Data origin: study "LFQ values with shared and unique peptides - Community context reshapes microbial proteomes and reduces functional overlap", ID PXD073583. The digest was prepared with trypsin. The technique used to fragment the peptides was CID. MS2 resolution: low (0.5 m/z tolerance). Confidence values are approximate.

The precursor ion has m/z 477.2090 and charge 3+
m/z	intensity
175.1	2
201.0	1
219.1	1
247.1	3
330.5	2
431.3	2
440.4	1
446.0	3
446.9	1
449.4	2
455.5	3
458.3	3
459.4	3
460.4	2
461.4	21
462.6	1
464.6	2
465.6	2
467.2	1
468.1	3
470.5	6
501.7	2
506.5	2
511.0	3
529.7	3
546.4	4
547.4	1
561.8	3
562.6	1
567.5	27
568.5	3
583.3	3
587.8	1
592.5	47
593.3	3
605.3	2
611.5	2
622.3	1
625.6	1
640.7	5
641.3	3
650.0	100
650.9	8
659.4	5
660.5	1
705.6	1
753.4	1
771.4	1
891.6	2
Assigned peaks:
y4	546.4
y5 +L	659.4
y8++ +ETM	511.0
y9++ +Y	592.5
y10++ +D	650.0
b2 +MD	247.1
y4 isotope	547.4
y5 isotope	660.5
Peptide call: MDYETMLDFHK, very high
Chemical formula: C63H92N14O20S2 | Monoisotopic mass: 1428.6054 Da | Precursor mass error: -0.1 ppm | Matched intensity: 54% | Bond coverage: 5 of 10 | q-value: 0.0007 | Protein match: Glucose-1-phosphate adenylyltransferase (glgC, A0A1M5XXM6) | Protein positions: 133-143 | Protein's organism: Butyrivibrio fibrisolvens | Measured neutral mass: 1428.605 Da